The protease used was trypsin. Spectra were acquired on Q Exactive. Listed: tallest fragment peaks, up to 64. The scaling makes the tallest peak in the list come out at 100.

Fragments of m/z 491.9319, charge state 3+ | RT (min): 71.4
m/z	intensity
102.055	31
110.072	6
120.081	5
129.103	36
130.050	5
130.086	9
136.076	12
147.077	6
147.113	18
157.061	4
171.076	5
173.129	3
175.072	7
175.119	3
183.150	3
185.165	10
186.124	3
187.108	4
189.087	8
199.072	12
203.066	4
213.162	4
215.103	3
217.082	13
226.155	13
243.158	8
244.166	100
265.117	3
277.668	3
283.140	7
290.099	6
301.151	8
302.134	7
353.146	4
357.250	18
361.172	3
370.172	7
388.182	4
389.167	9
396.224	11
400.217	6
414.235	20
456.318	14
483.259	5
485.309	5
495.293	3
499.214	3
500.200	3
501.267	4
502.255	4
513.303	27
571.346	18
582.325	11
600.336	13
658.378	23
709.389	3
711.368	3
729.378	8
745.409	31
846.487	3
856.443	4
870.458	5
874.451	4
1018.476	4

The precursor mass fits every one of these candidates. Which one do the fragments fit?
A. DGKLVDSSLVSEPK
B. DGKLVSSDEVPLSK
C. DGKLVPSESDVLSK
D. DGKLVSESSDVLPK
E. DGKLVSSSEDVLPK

D - DGKLVSESSDVLPK. Matched ions (b and y): 6 for A, 6 for B, 4 for C, 14 for D and 11 for E.

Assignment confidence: 0.99
Peak assignments:
y2: 244.17
y1-H2O: 129.10
y7: 745.41
E immonium: 102.06
b5: 513.30
y6: 658.38
b4: 414.24
y1: 147.11
y5: 571.35
y3: 357.25
y4: 456.32
internal SE: 217.08
y2-H2O: 226.16
b6: 600.34
internal SE-H2O: 199.07
b6-H2O: 582.33
b4-H2O: 396.22
internal LV-CO: 185.17
internal SSDV: 389.17
y1-NH3: 130.09
internal SE-CO: 189.09
b7: 729.38
b3: 301.15
internal SDV: 302.13
b3-H2O: 283.14
internal SS: 175.07
internal SSD: 290.10
internal SS-CO: 147.08
a5: 485.31
internal SS-H2O: 157.06
y8-H2O: 856.44
internal SD: 203.07
b10: 1018.48
internal VS: 187.11
internal LV: 213.16
y8: 874.45
b7-H2O: 711.37
internal GK: 186.12
internal DV: 215.10
b5-H2O: 495.29